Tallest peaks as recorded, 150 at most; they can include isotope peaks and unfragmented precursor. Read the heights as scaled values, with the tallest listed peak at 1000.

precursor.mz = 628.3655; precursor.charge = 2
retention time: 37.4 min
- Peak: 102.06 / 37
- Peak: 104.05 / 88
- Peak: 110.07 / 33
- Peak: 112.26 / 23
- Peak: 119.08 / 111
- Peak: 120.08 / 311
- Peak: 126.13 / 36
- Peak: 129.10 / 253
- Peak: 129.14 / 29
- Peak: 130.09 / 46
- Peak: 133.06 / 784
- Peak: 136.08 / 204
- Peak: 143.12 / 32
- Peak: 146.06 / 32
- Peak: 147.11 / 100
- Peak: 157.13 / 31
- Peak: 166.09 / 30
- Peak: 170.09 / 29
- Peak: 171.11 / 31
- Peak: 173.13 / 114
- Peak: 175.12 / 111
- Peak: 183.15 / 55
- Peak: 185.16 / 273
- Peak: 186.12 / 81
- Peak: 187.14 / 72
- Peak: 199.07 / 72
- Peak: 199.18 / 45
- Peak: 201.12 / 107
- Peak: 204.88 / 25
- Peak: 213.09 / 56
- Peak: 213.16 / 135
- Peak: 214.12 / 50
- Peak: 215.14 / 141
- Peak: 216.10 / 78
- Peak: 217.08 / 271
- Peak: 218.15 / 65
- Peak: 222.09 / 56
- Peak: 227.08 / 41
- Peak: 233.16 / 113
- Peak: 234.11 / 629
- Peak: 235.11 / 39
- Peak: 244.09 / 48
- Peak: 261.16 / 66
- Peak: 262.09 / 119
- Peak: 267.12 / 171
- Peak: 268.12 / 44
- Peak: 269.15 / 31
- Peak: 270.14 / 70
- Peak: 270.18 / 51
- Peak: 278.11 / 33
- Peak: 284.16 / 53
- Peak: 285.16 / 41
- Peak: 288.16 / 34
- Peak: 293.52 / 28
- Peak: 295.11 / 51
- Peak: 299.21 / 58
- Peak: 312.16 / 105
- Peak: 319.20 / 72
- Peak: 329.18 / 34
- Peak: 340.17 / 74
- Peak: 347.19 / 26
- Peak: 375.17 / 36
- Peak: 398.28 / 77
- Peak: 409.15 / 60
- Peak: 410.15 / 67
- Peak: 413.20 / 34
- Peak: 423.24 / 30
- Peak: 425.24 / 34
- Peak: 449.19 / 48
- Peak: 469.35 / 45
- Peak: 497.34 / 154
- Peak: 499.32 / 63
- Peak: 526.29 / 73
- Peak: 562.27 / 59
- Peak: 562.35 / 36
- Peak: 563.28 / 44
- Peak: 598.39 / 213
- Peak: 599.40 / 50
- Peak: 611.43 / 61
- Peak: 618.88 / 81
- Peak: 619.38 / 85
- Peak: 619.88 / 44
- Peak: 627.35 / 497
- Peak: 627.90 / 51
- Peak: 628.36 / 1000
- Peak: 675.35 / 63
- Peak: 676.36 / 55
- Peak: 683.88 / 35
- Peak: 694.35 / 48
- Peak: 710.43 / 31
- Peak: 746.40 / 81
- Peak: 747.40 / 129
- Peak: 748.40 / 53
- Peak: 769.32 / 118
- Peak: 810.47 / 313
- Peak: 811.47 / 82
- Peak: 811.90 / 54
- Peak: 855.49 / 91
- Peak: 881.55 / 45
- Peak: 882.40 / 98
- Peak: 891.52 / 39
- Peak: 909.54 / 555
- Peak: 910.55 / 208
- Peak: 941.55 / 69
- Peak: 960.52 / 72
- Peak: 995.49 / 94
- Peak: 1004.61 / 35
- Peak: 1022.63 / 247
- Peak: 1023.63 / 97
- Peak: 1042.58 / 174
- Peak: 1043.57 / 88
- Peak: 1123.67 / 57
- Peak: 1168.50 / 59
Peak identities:
y1 +N: 133.06
y2 +T: 234.11
y3 +L: 347.19
b2 +KG: 186.12
b3 +I: 299.21
b4 +V: 398.28
b5 +V: 497.34
b6 +T: 598.39
b8 +PD: 810.47
b9 +V: 909.54
b10 +L: 1022.63
b11 +T: 1123.67
b11^2+: 562.35
y2-H2O: 216.10
y2-NH3: 217.08
y3-H2O: 329.18
b9-H2O: 891.52
b10-H2O: 1004.61
a5: 469.35
a9: 881.55
int GIV: 270.18
int PDV: 312.16
int VTPD: 413.20
int PDVL: 425.24
int PDVLT: 526.29
y2 iso1: 235.11
b6 iso1: 599.40
b8 iso1: 811.47
b9 iso1: 910.55
b10 iso1: 1023.63
Likeliest peptide: KGIVVTPDVLTN (confidence 99%)
PTMs: none
Chemical formula: C56H98N14O18
Explained intensity: 38%
Bonds covered: 9 of 11
Neutral mass: 1254.716 Da
Specificity: one end was not made by the enzyme

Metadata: Digestion of the proteins employed trypsin. Fragment spectra were generated by HCD and measured on Q Exactive HF.